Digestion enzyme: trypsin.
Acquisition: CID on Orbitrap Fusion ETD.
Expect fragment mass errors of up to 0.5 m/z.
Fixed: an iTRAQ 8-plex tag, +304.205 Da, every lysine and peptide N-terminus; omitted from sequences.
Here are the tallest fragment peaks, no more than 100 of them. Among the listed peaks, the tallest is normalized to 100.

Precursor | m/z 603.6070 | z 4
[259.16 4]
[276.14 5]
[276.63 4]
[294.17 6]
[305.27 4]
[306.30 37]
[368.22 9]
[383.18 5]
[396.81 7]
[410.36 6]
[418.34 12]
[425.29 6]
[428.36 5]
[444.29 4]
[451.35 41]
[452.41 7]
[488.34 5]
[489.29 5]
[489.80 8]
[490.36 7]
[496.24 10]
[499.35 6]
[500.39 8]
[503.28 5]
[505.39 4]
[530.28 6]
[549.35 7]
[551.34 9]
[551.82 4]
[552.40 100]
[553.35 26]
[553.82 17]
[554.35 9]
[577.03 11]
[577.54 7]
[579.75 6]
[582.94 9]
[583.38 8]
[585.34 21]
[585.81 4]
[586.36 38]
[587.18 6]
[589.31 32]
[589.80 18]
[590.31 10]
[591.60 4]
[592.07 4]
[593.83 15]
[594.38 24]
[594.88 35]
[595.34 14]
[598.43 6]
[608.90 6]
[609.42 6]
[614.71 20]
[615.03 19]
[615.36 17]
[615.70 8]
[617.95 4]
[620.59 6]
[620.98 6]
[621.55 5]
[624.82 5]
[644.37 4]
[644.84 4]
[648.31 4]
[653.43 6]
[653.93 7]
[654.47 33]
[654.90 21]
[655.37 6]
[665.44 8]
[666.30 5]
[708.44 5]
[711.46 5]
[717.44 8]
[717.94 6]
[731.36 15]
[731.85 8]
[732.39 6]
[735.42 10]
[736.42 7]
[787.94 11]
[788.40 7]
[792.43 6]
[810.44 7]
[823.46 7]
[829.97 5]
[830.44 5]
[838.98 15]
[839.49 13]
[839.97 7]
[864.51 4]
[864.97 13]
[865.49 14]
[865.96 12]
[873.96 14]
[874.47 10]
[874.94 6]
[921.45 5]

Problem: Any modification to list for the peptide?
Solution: No, none.

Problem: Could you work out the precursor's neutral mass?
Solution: Take the m/z, subtract 1.00728, multiply what remains by 4, and you get 2410.399 Da.

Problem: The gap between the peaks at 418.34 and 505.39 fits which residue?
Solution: Gap 87.05: serine (S), residue mass 87.03.

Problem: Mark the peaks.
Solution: y1 +K = 451.35, y2 +T = 552.40, y3 +I = 665.44, y14++ = 838.98, b1 +I = 418.34, b2 +S = 505.39, b4 +VM = 735.42, b5 +G = 792.43, b9++ = 589.31, b12++ +ANV = 731.36, b13++ +L = 787.94, b15++ +AT = 873.96, b3-H2O = 586.36, b15-H2O++ = 864.97, y1 isotope = 452.41, y2 isotope = 553.35, b3-H2O isotope = 587.18, y3 isotope = 666.30

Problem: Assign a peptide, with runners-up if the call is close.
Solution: ISVMGGEQAANVLATITK
Assignment confidence: 90%
Alternative assignments: -